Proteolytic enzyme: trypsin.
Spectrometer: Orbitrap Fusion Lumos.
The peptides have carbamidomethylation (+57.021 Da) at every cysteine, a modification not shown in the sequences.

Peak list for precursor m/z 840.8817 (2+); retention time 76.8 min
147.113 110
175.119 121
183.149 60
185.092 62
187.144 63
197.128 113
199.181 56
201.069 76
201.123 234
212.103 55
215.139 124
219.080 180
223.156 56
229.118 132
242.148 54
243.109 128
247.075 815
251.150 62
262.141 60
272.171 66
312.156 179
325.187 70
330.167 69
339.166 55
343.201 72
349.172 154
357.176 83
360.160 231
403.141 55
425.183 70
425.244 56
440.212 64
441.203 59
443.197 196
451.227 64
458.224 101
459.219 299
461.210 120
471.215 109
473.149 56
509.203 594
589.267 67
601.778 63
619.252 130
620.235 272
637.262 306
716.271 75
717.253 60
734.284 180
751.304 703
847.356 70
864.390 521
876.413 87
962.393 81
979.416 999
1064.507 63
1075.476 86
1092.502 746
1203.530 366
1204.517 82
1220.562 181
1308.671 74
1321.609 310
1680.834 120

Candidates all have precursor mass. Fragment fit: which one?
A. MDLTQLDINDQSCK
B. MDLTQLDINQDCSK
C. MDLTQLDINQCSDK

Best fit: C
The b and y ions that match come to 12 for A, 13 for B and 15 for C.

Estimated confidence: very strong
Explained peaks:
m/z 147.11: y1
m/z 187.14: int LT-CO
m/z 197.13: int LT-H2O
m/z 201.12: int DL-CO
m/z 215.14: int LT
m/z 219.08: a2
m/z 229.12: int DL
m/z 242.15: int QL
m/z 243.11: int NQ
m/z 247.08: b2
m/z 262.14: y2
m/z 312.16: int DLT-H2O
m/z 325.19: int LTQ-H2O
m/z 330.17: int DLT
m/z 343.20: int LTQ
m/z 349.17: y3
m/z 357.18: int QLD
m/z 360.16: b3
m/z 403.14: int NQC
m/z 443.20: b4-H2O
m/z 458.22: int DLTQ
m/z 461.21: b4
m/z 509.20: y4
m/z 589.27: b5
m/z 601.78: y10-H2O++
m/z 619.25: y5-H2O
m/z 620.24: y5-NH3
m/z 637.26: y5
m/z 734.28: y6-NH3
m/z 751.30: y6
m/z 847.36: y7-NH3
m/z 864.39: y7
m/z 962.39: y8-NH3
m/z 979.42: y8
m/z 1075.48: y9-NH3
m/z 1092.50: y9
m/z 1203.53: y10-NH3
m/z 1220.56: y10
m/z 1321.61: y11